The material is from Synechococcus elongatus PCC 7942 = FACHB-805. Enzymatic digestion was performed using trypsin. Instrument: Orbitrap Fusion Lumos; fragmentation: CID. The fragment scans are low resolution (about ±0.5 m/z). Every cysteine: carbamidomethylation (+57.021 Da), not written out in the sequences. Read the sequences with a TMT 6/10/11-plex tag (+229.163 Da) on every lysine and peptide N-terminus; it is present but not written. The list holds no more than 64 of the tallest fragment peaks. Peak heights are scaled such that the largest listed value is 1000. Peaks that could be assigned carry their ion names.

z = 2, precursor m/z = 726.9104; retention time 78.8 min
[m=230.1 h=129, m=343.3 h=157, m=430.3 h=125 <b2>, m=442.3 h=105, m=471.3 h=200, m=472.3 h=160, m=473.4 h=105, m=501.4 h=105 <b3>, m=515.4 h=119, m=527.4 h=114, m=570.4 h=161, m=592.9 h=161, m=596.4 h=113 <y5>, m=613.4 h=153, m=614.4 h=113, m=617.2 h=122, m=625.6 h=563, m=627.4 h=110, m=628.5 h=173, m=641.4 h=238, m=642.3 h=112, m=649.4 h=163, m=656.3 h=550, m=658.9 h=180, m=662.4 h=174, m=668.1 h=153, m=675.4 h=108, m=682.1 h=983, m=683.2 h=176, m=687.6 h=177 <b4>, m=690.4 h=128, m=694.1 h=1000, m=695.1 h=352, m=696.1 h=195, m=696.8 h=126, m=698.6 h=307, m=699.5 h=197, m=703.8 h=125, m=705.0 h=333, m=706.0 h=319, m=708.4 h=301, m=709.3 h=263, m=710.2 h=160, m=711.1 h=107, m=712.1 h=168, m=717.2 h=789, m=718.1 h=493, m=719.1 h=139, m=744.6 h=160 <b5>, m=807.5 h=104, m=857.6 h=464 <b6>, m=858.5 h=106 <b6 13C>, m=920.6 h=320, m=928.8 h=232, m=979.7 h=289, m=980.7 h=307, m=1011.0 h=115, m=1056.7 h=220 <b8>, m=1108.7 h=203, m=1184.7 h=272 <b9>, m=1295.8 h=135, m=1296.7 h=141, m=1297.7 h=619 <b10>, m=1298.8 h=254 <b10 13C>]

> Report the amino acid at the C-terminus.
Residue: histidine (H).

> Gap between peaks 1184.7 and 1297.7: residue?
Peak-to-peak difference 113.0; matches leucine or isoleucine (L/I), residue mass 113.1.

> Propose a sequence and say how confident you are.
SIAWGIAQQLH - 99%

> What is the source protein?
Enoyl-[acyl-carrier-protein] reductase [NADH] (Synpcc7942_0126, Q31S11), residues 19 to 29; it is shared, with other genes numbering 1.

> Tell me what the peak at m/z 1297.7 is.
That peak, m/z 1297.7, is b10: the first 10 residues (SIAWGIAQQL), charge 1+.

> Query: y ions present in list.
y5.

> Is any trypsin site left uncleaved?
No, none.